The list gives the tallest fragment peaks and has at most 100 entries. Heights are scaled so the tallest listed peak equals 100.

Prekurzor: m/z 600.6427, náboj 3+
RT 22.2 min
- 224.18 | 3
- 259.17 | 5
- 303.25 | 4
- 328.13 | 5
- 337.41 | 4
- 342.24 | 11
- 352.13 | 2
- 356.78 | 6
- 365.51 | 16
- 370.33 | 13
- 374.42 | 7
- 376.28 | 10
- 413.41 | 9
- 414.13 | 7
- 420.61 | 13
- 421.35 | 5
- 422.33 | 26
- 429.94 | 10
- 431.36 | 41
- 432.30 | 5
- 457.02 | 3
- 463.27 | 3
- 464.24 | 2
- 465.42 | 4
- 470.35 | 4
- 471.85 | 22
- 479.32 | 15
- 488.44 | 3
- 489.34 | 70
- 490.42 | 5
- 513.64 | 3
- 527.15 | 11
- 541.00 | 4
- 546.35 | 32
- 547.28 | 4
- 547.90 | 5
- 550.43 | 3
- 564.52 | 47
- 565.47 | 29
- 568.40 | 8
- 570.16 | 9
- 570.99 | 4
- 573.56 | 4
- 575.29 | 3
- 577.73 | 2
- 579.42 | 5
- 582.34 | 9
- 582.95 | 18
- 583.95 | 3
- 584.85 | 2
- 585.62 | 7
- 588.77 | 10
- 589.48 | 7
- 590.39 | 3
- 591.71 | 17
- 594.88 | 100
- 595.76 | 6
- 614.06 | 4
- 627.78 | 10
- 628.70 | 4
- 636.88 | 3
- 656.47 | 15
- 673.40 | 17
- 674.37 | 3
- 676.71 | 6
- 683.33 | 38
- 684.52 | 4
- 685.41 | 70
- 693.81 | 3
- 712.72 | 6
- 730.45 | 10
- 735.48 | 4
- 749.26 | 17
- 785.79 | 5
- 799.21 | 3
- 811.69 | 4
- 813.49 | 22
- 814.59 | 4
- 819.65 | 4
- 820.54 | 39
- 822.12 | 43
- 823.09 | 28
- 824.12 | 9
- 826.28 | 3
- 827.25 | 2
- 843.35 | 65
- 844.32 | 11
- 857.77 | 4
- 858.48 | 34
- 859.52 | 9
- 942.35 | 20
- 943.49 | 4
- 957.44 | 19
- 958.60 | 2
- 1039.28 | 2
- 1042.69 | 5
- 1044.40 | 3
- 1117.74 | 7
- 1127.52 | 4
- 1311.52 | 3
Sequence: [TMTpro]-ALPSGQVC[Carbamidomethyl]HDQQR [99%]
PTMs: a TMTpro tag on the N-terminus and carbamidomethylation on C8
Elemental formula: C68[13C]7H123N23[15N]2O24S
Precursor mass error: -0.4 ppm
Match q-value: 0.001
Species: Homo sapiens
Measured neutral mass: 1798.906 Da
Cleavage: one end was not made by the enzyme
Explained peaks:
303.25,y2
431.36,y3
546.35,y4
683.33,y5
342.24,y5²⁺
843.35,y6
422.33,y6²⁺
942.35,y7
471.85,y7²⁺
1127.52,y9
564.52,y9²⁺
1311.52,y11
656.47,y11²⁺
376.28,b1
489.34,b2
673.40,b4
730.45,b5
858.48,b6
429.94,b6²⁺
957.44,b7
479.32,b7²⁺
1117.74,b8
627.78,b9²⁺
685.41,b10²⁺
749.26,b11²⁺
813.49,b12²⁺
568.40,b3-H2O
594.88,precursor-H2O³⁺
432.30,y3 iso1
490.42,b2 iso1
547.28,y4 iso1
674.37,b4 iso1
684.52,y5 iso1
844.32,y6 iso1
859.52,b6 iso1
943.49,y7 iso1
958.60,b7 iso1

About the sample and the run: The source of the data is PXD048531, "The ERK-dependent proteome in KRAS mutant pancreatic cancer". Organism of origin: Homo sapiens. Recorded for this sample: material: cultured cells; health: pancreatic ductal adenocarcinoma (KRAS mutant); extract: total peptides (global proteome); multiplexed conditions: SCH772984 1 uM vs vehicle (DMSO), 1 h and 24 h; fraction: 16. The proteins underwent trypsin digestion. The instrument in this experiment was Orbitrap Fusion Lumos; ions were fragmented by CID. The fragment scans are low resolution (about ±0.5 m/z).